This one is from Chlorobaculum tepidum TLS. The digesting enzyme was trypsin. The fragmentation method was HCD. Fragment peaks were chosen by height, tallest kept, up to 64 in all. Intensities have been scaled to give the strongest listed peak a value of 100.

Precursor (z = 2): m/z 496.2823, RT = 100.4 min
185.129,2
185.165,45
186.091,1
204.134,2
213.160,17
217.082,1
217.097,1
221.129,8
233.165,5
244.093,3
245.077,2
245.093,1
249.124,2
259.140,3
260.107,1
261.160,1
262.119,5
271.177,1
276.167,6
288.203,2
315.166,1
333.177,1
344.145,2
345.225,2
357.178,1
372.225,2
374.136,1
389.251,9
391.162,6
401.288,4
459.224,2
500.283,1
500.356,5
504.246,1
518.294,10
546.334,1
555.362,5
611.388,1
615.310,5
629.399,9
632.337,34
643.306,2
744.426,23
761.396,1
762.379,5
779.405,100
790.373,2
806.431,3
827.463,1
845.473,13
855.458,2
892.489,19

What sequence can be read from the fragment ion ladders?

Given a precursor m/z of 496.2823 and a charge of 2+, the neutral mass equals 990.550 Da.

In the y series, reading runs from the C-terminus and begins at water plus a proton (19.018):
y2 276.167: +257.149 = maybe E + K, or R + T; order not shown
y3 389.251: +113.084 = L/I
y4 518.294: +129.043 = E
y5 632.337: +114.043 = N
y6 779.405: +147.068 = F
y7 892.489: +113.084 = L/I
Delta (MH+ - last y): 99.07 = V

Sequence with mass gaps: VLFNEL<257.149>. Leu and Ile weigh the same, so both are written L.

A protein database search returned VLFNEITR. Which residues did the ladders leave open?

257.149: TR, 257.149 by calculation
Calculated mass 990.550 Da; observed 990.550 Da.

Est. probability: 0.99
Annotated peaks: 185.165 is a2, 213.160 is b2, 233.165 is int. LF-CO, 244.093 is int. NE, 259.140 is y2-NH3, 261.160 is int. LF, 262.119 is int. FN, 276.167 is y2, 357.178 is int. NEI, 372.225 is y3-NH3, 389.251 is y3, 391.162 is int. FNE, 500.283 is y4-H2O, 504.246 is int. LFNE, 518.294 is y4, 615.310 is y5-NH3, 632.337 is y5, 761.396 is y6-H2O, 762.379 is y6-NH3, 779.405 is y6, 892.489 is y7
Probable second peptide in the scan: FTDEVLLR/2 at m/z 496.77, with 249.124 is b2, 288.203 is y2, 401.288 is y3, 500.356 is y4, 629.399 is y5, 744.426 is y6, 845.473 is y7